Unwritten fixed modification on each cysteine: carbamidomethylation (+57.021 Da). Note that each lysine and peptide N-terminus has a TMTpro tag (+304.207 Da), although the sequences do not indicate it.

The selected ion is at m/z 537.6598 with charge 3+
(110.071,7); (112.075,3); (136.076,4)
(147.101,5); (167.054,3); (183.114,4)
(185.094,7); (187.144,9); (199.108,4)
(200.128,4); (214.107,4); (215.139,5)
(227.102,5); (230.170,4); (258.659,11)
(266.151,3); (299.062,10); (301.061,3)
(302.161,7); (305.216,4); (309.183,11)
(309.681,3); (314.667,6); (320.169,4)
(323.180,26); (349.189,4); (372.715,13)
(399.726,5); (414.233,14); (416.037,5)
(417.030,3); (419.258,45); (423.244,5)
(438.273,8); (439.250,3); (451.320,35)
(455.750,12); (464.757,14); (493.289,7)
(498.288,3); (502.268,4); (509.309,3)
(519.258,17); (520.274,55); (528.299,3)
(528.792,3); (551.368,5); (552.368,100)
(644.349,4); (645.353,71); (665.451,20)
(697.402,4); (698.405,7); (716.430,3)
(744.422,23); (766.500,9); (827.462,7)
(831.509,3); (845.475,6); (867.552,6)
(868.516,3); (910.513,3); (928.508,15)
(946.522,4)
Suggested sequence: NPEVTTITK
Probability: 99%
Modified residues: only the fixed ones | Calculated mass: 1609.9536 Da | Error: +2.5 ppm | Intensity explained: 52% | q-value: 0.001 | Neutral mass: 1609.958 Da | Order not fixed by the main ion series: P2-E3
Marked peaks: 451.320 y1, 552.368 y2, 665.451 y3, 766.500 y4, 867.552 y5, 419.258 b1, 645.353 b3, 744.422 b4, 845.475 b5, 946.522 b6, 827.462 b5-H2O, 928.508 b6-H2O, 716.430 a4, 187.144 internal TI-CO, 199.108 internal PE-CO, 215.139 internal TI, 227.102 internal PE, 305.216 intact tag

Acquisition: The biological material was derived from Homo sapiens. Recorded for this sample: strain: BT245; material: cells; genotype: H3K27M mutant (parental); health: diffuse midline glioma, H3K27-altered; treatment: untreated; medium: tumour stem medium; extract: HLA class I immunoprecipitation (W6/32). Digestion: trypsin. Instrument = Orbitrap Exploris 480; fragmentation = HCD.